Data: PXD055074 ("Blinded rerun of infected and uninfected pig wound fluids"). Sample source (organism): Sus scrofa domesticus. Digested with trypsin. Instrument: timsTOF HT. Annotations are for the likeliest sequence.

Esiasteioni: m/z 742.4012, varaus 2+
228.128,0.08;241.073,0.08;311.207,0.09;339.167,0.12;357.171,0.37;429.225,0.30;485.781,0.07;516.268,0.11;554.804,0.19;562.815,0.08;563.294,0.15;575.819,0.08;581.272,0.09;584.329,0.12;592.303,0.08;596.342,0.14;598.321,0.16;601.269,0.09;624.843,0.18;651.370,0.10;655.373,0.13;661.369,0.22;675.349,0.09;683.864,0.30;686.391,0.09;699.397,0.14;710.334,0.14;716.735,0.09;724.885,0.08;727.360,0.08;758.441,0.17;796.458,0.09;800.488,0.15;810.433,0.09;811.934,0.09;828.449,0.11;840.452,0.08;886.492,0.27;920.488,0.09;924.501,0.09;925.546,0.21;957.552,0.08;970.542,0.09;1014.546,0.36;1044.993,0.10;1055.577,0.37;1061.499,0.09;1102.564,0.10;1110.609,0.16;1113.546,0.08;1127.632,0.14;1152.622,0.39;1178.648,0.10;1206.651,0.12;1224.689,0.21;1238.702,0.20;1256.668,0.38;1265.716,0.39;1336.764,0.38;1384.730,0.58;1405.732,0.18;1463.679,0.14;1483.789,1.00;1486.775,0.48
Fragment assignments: 339.167 [b(3)-H2O] | 357.171 [b(3)] | 516.268 [y(5)] | 598.321 [b(5)] | 624.843 [b(11)-NH3^2+] | 683.864 [y(12)-H2O^2+] | 710.334 [b(6)-NH3] | 727.360 [b(6)] | 886.492 [y(8)] | 1014.546 [y(9)] | 1055.577 [b(9)] | 1110.609 [y(10)-NH3] | 1127.632 [y(10)] | 1152.622 [b(10)] | 1256.668 [y(11)] | 1265.716 [b(11)] | 1336.764 [b(12)] | 1384.730 [y(12)]
Putative IDs:
  VQELQEKLSPLAE (prob. 99%)
Chemical formula: C65H110N16O23; Monoisotopic mass: 1482.7930 Da; Neutral mass: 1482.788 Da; Peptide ends: one end was not made by the enzyme; Residues the ladder does not order: K7-L8